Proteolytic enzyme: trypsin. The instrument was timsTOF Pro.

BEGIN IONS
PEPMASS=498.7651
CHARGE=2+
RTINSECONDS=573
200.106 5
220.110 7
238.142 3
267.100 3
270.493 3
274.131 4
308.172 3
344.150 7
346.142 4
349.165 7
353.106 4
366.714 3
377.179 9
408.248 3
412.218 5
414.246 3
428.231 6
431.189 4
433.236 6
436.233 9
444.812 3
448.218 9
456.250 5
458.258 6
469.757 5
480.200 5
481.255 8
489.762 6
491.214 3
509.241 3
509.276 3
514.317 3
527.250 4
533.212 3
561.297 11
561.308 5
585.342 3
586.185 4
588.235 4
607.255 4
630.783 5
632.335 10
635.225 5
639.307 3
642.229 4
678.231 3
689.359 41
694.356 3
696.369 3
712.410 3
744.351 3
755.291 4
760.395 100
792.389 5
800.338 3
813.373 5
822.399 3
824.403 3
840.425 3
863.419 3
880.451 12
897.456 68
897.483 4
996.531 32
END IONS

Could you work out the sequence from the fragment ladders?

Precursor neutral mass is 995.516 Da (m/z 498.7651, charge state 2+).

y-ion ladder, read starting at the C-terminus, from H2O plus a proton (19.018):
y? 377.179: +358.161 = a gap, left open
y? 448.218: +71.039 = A
y? 561.297: +113.079 = L/I
y? 632.335: +71.038 = A
y? 689.359: +57.024 = G
y? 760.395: +71.036 = A
y? 897.456: +137.061 = H
The gap from the last y ion to the whole peptide (MH+) is 99.07, which corresponds to V

Start at 1.007 (a proton) and follow the b series from the N-terminus:
b? 308.172: +307.165 = a gap, left open
b? 436.233: +128.061 = possibly Q, or A + G
b? 822.399: +386.166 = a gap, left open
MH+ - H2O - last b ion: 156.11 = R

Across the two ladders, b 822.399 to the complement of y 377.179: 202.05 = possibly D + S

So far the sequence reads VHAGALA[gap 202.05]R, with masses in place of the unread parts. Each L may be isoleucine.

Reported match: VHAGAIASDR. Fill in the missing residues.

202.05 Da is SD, whose residues add up to 202.059.
Total: 995.515 Da calculated, 995.516 Da from the precursor.

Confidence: almost certain
Peak identities:
- int. AGA, 200.106
- b3, 308.172
- y3, 377.179
- y4-17, 431.189
- b5, 436.233
- y4, 448.218
- precursor-18^2, 489.762
- y5, 561.297
- y6, 632.335
- y7, 689.359
- y8, 760.395
- b9, 822.399
- y9, 897.456
- precursor, 996.531